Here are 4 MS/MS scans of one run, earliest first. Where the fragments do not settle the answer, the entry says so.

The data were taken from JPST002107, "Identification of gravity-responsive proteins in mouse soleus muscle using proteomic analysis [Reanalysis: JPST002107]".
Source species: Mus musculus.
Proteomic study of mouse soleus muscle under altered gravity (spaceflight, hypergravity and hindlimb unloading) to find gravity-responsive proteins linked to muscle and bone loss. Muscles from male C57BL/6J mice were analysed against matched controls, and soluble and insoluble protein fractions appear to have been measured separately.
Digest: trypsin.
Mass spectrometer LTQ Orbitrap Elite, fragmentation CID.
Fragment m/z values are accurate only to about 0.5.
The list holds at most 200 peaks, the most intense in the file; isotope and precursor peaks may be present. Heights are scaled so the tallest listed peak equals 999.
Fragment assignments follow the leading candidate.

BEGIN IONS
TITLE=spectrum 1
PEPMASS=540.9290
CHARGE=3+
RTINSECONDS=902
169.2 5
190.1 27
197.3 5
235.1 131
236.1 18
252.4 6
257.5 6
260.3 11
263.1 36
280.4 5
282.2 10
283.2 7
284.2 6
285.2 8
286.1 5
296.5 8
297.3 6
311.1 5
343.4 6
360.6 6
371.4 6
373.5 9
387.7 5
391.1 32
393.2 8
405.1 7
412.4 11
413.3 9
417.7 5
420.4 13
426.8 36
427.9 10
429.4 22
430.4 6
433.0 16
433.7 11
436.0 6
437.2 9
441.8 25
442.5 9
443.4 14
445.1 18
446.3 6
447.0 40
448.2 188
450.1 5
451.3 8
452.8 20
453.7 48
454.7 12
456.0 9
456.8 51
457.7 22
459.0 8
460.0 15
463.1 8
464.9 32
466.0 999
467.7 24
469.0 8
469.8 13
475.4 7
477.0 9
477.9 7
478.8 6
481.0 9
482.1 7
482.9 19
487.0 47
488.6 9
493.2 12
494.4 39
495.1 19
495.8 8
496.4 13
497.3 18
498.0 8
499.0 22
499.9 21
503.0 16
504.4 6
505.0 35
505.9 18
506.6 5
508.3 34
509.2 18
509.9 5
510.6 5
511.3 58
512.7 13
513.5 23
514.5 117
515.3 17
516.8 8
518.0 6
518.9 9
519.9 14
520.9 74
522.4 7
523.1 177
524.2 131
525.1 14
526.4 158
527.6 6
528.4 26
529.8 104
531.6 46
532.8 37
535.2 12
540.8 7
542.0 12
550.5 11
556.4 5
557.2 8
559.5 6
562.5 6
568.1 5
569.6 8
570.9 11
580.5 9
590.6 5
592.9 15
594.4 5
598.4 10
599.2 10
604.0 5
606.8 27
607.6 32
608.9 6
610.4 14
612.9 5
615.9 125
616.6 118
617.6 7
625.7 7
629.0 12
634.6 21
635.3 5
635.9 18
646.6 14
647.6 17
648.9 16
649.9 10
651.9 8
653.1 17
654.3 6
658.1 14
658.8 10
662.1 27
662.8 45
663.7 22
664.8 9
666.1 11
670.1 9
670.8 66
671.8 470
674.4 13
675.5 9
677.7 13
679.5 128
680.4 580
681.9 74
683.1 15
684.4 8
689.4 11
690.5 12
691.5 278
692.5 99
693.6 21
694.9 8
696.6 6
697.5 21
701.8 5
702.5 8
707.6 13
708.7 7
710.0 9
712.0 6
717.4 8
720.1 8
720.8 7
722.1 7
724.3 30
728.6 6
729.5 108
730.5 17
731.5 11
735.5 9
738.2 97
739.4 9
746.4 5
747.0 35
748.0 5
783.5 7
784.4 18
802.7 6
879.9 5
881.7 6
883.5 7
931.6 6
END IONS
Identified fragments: y7^2 466.0, b5 691.5, y8^2 523.1, a2 235.1, y9^2 615.9, y8-H2O^2 514.5, y11^2 729.5, b5 iso1 692.5, b11^2 738.2, b2 263.1, b3 391.1
Candidates:
1. YVQK(+57.02)DGRHC(+57.02)C(+57.02)LK | 60%
2. other | 40%

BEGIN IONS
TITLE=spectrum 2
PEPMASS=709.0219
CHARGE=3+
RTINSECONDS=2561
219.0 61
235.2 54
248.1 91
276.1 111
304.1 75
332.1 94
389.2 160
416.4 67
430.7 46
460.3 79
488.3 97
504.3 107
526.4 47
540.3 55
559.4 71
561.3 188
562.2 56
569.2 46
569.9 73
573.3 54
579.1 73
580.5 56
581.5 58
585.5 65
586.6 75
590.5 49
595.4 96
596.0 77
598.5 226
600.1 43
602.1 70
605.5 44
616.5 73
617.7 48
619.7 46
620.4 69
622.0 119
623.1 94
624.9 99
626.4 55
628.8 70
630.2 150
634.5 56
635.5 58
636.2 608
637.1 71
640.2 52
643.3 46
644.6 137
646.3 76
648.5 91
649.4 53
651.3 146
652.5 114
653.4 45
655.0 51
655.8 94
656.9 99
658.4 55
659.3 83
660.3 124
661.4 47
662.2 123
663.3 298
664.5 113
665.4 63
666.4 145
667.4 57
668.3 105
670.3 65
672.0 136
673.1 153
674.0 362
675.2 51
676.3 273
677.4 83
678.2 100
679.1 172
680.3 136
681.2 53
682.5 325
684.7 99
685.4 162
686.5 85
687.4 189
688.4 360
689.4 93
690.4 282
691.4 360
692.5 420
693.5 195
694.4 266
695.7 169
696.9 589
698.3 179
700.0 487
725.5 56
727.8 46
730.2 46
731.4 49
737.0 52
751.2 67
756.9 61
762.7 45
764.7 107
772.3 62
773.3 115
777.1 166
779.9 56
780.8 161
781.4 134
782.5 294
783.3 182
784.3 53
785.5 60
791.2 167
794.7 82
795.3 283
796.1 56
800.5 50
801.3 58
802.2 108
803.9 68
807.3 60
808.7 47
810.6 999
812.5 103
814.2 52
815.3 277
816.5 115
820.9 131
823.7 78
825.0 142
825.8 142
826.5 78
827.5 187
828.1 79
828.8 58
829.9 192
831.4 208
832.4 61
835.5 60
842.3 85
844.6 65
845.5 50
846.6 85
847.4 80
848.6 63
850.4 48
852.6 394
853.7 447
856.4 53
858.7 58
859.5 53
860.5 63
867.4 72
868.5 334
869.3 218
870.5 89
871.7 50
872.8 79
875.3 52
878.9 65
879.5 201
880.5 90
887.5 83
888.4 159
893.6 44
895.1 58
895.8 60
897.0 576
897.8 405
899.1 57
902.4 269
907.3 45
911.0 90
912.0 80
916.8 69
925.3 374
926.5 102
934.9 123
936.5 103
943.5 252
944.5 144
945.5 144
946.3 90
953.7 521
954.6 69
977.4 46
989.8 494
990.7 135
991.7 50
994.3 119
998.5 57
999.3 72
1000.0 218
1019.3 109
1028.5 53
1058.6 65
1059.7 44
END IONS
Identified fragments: b18^2 989.8, b17^2 925.3, b16^2 868.5, b6 682.5, b14^2 782.5, y5 561.3, y3 389.2, b7 781.4, y2 276.1, y18^2 1019.3, y4 504.3, b3-H2O 332.1, y5 iso1 562.2
Candidates:
1. SDFGKFVLSSGKFYGDLEK with an M+1 precursor | 70%
2. MRMFLAALESSLDREAER | 10%
3. other | 20%
Different peptides fit this precursor.

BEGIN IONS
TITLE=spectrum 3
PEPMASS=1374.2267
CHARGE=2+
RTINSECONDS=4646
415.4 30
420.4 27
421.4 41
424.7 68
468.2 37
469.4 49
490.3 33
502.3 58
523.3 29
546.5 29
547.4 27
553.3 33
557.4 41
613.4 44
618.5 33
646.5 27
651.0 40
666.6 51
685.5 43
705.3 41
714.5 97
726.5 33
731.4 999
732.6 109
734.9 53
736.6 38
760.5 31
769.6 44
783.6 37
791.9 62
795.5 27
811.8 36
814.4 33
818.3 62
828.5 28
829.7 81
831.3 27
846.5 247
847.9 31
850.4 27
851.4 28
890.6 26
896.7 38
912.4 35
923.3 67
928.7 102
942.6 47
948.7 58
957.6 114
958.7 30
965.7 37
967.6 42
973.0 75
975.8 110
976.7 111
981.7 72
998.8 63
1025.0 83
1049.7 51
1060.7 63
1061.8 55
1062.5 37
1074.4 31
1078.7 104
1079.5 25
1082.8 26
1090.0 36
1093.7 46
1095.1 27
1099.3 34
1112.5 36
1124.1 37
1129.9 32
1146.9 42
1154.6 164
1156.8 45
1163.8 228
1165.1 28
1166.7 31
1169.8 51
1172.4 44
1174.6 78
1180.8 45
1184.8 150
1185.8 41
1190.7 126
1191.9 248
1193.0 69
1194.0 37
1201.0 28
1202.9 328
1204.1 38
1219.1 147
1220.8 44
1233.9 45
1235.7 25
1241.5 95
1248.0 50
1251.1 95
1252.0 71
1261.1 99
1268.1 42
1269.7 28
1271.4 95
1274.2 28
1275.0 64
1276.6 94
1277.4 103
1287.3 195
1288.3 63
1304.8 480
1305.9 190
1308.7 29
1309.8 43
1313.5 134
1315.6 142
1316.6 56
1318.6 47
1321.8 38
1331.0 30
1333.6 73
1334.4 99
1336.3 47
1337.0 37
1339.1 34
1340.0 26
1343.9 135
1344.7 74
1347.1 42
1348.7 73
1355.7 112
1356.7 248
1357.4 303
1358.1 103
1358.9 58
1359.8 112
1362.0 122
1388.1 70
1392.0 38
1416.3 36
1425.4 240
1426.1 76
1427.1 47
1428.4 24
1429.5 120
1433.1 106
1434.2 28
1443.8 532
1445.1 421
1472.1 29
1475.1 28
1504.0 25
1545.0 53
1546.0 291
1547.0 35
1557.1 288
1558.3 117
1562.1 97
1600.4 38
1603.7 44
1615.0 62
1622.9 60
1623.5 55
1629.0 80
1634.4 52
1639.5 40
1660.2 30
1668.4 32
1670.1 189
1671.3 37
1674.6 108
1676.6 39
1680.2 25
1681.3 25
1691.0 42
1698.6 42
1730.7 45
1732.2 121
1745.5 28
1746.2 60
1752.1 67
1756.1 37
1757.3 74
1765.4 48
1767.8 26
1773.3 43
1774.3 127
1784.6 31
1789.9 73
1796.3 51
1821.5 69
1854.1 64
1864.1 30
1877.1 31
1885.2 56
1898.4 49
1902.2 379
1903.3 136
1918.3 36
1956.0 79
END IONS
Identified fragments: y7 731.4, y14 1443.8, b12 1304.8, b18 1902.2, y11 1202.9, b15 1546.0, y15 1557.1, b11 1191.9, y8 846.5, a11 1163.8, b25^2 1287.3, b12 iso1 1305.9, y16 1670.1, y11-H2O 1184.8, y12 1315.6, b18 iso1 1903.3, b13-H2O 1343.9, b13 1362.0, y15 iso1 1558.3, y9-H2O 957.6, y9 975.8, y7 iso1 732.6, b14 1433.1, b10 1078.7, y24^2 1277.4, y7-NH3 714.5, b11-NH3 1174.6, b11 iso1 1193.0, b10-H2O 1060.7, y12 iso1 1316.6, b18-NH3 1885.2, y11-H2O iso1 1185.8, y16 iso1 1671.3, b17-NH3 1756.1, b9 965.7, b15 iso1 1547.0, y5 546.5, b14 iso1 1434.2, b10 iso1 1079.5
Candidates:
1. GHLDNISNNLLIGAINIEN(+0.98)GKANSVR | 90%
Modifications: deamidation on N19
Elemental formula: C116H195N37O40
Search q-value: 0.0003
Taxon: Mus musculus

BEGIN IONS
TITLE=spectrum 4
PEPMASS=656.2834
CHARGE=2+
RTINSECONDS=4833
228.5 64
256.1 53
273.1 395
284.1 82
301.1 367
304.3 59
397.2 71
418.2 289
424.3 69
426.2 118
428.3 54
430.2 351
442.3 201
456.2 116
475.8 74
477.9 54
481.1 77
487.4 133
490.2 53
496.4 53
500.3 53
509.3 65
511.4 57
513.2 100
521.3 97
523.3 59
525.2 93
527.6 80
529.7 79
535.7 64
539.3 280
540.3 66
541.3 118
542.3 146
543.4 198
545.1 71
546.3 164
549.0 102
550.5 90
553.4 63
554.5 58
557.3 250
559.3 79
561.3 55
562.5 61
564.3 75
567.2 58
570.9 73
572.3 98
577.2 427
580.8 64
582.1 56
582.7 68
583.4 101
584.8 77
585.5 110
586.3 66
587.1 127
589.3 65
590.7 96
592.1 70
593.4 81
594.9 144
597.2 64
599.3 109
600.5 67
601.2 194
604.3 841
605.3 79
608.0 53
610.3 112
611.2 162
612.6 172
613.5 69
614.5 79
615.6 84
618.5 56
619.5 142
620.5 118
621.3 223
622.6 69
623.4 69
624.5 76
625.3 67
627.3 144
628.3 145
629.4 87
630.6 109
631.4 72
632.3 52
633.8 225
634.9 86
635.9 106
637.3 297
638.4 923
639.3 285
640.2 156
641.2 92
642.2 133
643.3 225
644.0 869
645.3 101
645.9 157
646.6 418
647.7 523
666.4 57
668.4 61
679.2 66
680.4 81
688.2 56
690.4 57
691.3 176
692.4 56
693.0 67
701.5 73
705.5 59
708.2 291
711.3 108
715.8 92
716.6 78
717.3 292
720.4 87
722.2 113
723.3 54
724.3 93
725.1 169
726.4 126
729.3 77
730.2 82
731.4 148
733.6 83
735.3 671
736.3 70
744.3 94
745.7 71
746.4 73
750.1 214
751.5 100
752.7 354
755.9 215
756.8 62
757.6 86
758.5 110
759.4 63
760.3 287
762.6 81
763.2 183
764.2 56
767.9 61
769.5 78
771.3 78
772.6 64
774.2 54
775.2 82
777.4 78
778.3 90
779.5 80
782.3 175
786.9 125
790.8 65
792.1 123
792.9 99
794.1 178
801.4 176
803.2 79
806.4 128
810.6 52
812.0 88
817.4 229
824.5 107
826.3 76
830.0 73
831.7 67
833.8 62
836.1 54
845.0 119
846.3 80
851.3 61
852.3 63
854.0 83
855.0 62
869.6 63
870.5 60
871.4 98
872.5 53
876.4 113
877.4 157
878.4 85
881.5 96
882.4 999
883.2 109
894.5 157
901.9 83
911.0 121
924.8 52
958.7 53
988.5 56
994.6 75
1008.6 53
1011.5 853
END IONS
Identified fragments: y6 882.4, y7 1011.5, y4 604.3, y5 735.3, precursor-H2O^2 647.7, b4 577.2, a2 273.1, b2 301.1, b3 430.2, b5 708.2, y3 418.2, y4 iso1 605.3, y5 iso1 736.3
Candidates:
1. (+57.02)-GWEFMWNER | 75%
2. other | 25%